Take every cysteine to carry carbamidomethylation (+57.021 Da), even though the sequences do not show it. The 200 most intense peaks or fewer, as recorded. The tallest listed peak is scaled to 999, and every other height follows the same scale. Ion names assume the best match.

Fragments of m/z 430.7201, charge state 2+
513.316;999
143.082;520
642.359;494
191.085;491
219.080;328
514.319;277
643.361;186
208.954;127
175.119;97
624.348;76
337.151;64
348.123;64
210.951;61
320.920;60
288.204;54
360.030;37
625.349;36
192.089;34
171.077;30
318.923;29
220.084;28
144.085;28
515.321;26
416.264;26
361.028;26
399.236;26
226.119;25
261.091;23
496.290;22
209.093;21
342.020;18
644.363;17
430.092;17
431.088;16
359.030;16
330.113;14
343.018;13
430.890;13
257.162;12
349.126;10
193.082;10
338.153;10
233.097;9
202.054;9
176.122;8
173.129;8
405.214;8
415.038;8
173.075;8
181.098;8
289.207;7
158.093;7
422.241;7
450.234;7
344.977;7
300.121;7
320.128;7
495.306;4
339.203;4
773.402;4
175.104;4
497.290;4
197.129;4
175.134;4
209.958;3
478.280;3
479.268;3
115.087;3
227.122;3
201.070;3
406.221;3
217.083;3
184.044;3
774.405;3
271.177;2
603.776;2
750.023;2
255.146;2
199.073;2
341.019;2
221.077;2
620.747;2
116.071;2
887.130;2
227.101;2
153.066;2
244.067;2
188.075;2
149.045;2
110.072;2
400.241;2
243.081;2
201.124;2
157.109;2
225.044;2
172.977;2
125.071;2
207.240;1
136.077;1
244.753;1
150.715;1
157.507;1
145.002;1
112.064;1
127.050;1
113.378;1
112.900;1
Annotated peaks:
y1: 175.119
y2: 288.204
y3: 416.264
y4: 513.316
y4++: 257.162
y5: 642.359
y6: 773.402
b2: 219.080
b3: 348.123
y1-H2O: 157.109
y1-NH3: 158.093
y2-NH3: 271.177
y3-NH3: 399.236
y4-H2O: 495.306
y4-NH3: 496.290
y5-H2O: 624.348
b2-H2O: 201.070
b3-H2O: 330.113
a2: 191.085
a3: 320.128
internal EP-H2O: 209.093
internal PQ: 226.119
internal EP: 227.101
internal ME-CO: 233.097
internal ME-H2O: 243.081
internal ME: 261.091
internal PQL: 339.203
y1 13C: 176.122
a2 13C: 192.089
b2 13C: 220.084
internal PQ 13C: 227.122
y2 13C: 289.207
b3 13C: 349.126
y3-NH3 13C: 400.241
y4-NH3 13C: 497.290
y4 13C: 514.319
y4 13C2: 515.321
y5-H2O 13C: 625.349
y5 13C: 643.361
y5 13C2: 644.363
y6 13C: 774.405
Suggested sequence: SMEPQLR
Est. probability: 0.99
Not ruled out: n/a
Formula: C35H61N11O12S | Intensity explained: 73% | Backbone bonds with an ion: 6 of 6 | Precursor neutral mass: 859.426 Da | Order not fixed by the main ion series: none

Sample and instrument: organism=Homo sapiens. MS2 fragmentation method: HCD.